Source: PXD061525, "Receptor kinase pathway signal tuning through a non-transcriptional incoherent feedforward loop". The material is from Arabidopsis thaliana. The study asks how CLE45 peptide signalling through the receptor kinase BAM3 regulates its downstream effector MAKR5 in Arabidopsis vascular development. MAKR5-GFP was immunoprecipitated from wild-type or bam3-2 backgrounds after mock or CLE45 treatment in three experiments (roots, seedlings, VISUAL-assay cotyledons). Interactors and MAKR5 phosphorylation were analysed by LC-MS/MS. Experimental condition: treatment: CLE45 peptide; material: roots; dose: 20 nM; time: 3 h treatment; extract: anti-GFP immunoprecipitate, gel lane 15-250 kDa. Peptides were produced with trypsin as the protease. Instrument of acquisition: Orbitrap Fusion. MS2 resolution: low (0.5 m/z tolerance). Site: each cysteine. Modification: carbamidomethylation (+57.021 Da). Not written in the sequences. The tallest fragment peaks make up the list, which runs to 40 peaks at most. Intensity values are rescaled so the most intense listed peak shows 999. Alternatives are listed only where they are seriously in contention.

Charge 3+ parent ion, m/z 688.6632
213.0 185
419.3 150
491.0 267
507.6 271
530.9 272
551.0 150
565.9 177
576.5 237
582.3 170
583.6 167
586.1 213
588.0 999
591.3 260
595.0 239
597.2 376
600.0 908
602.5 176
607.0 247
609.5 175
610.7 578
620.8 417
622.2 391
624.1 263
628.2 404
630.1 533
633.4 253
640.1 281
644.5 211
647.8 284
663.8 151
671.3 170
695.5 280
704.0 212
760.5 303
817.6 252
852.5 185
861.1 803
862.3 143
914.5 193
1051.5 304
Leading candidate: ETISNLQVQHENHDSNAK, probability 99%
PTMs: none
Formula: C84H134N28O33
Precursor mass error: +0.5 ppm
Intensity explained: 23%
Bond coverage: 8 of 17
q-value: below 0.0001
Observed mass: 2062.968 Da
Peak assignments: b(2)-H2O 213.0, y(4) 419.3, b(9)(2+) or y(13)(3+) 507.6, y(6) 671.3, y(12)(2+) 704.0, y(13)(2+) 760.5, y(14)(2+) 817.6, y(15)(2+) 861.1, y(8) 914.5, y(9) 1051.5